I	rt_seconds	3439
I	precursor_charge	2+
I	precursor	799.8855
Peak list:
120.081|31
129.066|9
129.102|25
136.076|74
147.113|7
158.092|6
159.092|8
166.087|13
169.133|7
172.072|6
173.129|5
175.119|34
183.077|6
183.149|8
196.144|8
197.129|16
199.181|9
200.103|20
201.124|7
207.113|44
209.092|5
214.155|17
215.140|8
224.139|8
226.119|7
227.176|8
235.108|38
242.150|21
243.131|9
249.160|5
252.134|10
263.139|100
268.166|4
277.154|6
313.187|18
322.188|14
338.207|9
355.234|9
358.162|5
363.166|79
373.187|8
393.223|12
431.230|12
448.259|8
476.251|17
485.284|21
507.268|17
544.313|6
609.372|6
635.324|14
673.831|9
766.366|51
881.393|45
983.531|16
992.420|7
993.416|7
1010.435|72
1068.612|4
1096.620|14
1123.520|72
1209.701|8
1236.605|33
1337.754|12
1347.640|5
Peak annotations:
- b3, 363.17
- Y immonium, 136.08
- y9, 1123.52
- y8, 1010.44
- y6, 766.37
- y7, 881.39
- a2, 207.11
- b2, 235.11
- y1, 175.12
- y10, 1236.61
- F immonium, 120.08
- internal QL, 242.15
- internal AQ, 200.10
- internal AQL, 313.19
- b4, 476.25
- y4, 507.27
- internal QL-28, 214.16
- y2, 322.19
- y5, 635.32
- y3, 393.22
- internal QLL, 355.23
- y11-18^2, 673.83
- internal LL-28, 199.18
- internal LL, 227.18
- y8-17, 993.42
- y8-18, 992.42
- y1-17, 158.09
- y11-17, 1347.64
- internal LED, 358.16
Suggested sequence: YAQLLEDMQNAFR
How sure: confident
Modifications: none; Elemental formula: C70H107N19O22S; Error: +0.4 ppm; Share of listed intensity explained: 66%; Backbone bonds with an ion: 11 of 12; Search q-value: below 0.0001; Protein: V-type proton ATPase catalytic subunit A (Atp6v1a, P50516); Position in protein: 601-613; Measured neutral mass: 1597.756 Da; Specificity: one end was not made by the enzyme; Order taken from the database: Y1-A2

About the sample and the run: The biological material was derived from Mus musculus. Sample conditions: material: kidney mitochondrial membranes; genotype: wild type; health: healthy; time: age 4-5 weeks. Protease: trypsin. The fragmentation method was HCD, and the measurements were made on Q Exactive HF.